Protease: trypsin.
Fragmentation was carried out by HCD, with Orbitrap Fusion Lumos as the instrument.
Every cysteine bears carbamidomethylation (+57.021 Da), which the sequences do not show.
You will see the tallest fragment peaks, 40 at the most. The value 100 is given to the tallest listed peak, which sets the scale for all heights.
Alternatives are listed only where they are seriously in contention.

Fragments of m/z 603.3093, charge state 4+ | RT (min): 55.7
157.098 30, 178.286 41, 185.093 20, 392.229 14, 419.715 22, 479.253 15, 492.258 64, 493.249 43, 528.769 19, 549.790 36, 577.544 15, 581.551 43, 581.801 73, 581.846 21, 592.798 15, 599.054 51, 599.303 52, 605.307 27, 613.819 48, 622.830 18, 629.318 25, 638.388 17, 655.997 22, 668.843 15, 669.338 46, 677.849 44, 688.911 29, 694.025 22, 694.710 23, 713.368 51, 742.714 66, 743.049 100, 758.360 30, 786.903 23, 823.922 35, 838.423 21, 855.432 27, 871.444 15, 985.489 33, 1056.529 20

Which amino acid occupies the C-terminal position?
That is arginine (R).

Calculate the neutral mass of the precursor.
A neutral mass of 2409.208 Da follows from (m/z − 1.00728) × 4.

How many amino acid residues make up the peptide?
A total of 20 residues.

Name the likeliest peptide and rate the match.
SPFIHQQFAQQLNIEHPYGR
Certainty: 99%

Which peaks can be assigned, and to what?
  492.258 y4
  629.318 y5
  758.360 y6
  871.444 y7
  549.790 y9++
  613.819 y10++
  677.849 y11++
  786.903 y13++
  655.997 y16+++
  742.714 y18+++
  581.551 y19++++
  185.093 b2
  838.423 b7
  419.715 b7++
  985.489 b8
  493.249 b8++
  1056.529 b9
  528.769 b9++
  592.798 b10++
  713.368 b12++
  605.307 y10-NH3++
  668.843 y11-H2O++
  669.338 y11-NH3++
  157.098 a2
  599.054 precursor-NH3++++
  581.801 y19++++ 13C
  599.303 precursor-NH3++++ 13C
  743.049 y18+++ 13C